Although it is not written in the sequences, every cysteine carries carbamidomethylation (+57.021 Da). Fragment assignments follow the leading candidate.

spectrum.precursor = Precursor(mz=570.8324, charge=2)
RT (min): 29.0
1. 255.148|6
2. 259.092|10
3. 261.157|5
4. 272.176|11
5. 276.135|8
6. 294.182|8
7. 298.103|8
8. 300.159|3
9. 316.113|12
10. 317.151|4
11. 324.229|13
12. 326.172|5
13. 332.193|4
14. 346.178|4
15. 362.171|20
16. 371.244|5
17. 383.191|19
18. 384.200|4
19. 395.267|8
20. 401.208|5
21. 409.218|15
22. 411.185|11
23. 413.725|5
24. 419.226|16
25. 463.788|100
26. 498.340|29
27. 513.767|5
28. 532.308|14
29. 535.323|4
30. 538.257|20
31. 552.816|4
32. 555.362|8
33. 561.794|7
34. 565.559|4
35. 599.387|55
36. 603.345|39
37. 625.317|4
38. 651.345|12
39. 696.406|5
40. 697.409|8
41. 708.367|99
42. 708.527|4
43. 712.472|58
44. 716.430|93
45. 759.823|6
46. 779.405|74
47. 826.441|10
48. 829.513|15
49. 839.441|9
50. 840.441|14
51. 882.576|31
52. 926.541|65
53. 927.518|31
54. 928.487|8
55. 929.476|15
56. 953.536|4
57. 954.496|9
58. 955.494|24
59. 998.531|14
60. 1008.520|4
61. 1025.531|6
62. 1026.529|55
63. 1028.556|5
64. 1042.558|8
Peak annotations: 259.09 = b2, 298.10 = b3-H2O, 316.11 = b3, 411.19 = b4-H2O, 498.34 = y4, 599.39 = y5, 625.32 = b6-H2O, 712.47 = y6, 882.58 = y8
Candidate peptides: {"EEGLITPILR": "confident"}
Mods: none
Precursor error: -4.2 ppm
Share of listed intensity explained: 19%
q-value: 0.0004
Taxon: Myxococcus xanthus
Observed mass: 1139.650 Da
Specificity: one end was not made by the enzyme
Residues the ladder does not order: P7-R10

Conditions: The sample comes from Myxococcus xanthus DK 1622. Sample conditions: strain: DK1622 background; material: cells. The proteins underwent trypsin digestion. Measured on Orbitrap Exploris 480 (HCD).